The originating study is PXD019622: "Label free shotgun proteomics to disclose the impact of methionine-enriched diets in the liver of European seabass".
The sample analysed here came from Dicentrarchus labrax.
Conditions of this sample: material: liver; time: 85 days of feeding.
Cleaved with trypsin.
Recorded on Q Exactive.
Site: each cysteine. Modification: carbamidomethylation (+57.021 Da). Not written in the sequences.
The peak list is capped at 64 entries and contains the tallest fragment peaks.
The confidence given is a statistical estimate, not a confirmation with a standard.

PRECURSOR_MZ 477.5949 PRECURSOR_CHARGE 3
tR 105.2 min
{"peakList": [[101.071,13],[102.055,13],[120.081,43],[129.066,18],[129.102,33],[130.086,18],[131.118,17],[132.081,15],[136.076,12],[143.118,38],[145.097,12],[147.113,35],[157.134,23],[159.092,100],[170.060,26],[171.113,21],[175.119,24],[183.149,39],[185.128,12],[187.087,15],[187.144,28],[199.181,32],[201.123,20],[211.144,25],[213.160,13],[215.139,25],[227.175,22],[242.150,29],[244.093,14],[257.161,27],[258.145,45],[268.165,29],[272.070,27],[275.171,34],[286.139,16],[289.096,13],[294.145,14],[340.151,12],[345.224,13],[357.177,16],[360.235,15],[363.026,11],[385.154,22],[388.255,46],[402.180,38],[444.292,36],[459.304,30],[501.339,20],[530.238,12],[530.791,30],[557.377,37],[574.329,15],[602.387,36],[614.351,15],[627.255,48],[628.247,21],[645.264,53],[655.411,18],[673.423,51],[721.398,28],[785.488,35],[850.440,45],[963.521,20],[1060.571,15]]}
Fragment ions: 147.113 y1 +K; 275.171 y2 +Q; 388.255 y3 +I; 501.339 y4 +L; 602.387 y5 +T; 673.423 y6 +A; 289.096 b2 +QC; 402.180 b3 +L; 530.238 b4 +Q; 645.264 b5 +D; 129.102 y1-H2O; 130.086 y1-NH3; 257.161 y2-H2O; 258.145 y2-NH3; 655.411 y6-H2O; 272.070 b2-NH3; 385.154 b3-NH3; 627.255 b5-H2O; 101.071 a1; 357.177 internal LQD
Match: QCLQDLATLIQK
P(correct): 0.99
Theoretical neutral mass: 1429.7599 Da
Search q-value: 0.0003
Source protein: Unconventional myosin-Ib (myo1b, A0A8C4HEV1)
Residues: 699-710
Precursor neutral mass: 1429.763 Da
Residues whose order the peaks leave open: Q1-C2